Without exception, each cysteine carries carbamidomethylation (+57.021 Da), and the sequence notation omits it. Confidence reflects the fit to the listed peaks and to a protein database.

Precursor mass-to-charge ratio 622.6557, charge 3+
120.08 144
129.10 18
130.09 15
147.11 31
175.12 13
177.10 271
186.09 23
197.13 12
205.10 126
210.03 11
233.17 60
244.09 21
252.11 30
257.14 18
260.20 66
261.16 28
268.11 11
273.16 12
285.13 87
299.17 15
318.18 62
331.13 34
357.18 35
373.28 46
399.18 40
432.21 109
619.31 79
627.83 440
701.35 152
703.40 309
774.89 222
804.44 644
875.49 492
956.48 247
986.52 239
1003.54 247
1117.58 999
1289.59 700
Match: GFLFFHNQATSNEIIK
Probability correct: 99%
Modifications: none; Chemical formula: C87H128N22O24; Matched intensity: 83%; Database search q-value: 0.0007; Source protein: Olfactomedin-like protein 1 (OLFML1, Q6UWY5); Protein's organism: Homo sapiens
Assignments:
- imm. F, 120.08
- y1-H2O, 129.10
- y1-NH3, 130.09
- y1, 147.11
- a2, 177.10
- b2, 205.10
- internal FL-CO, 233.17
- internal NE, 244.09
- internal HN, 252.11
- internal FH-CO, 257.14
- y2, 260.20
- internal FL, 261.16
- internal FH, 285.13
- b3, 318.18
- internal SNE, 331.13
- internal NEI, 357.18
- y3, 373.28
- internal FHN, 399.18
- b7++, 432.21
- y11-NH3++, 619.31
- y11++, 627.83
- y12++, 701.35
- y6, 703.40
- y13++, 774.89
- y7, 804.44
- y8, 875.49
- y9-NH3, 986.52
- y9, 1003.54
- y10, 1117.58

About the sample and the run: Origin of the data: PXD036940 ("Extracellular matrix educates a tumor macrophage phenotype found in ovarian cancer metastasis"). This sample is of Homo sapiens origin. Cleavage enzyme: trypsin. The peptides were measured on Q Exactive.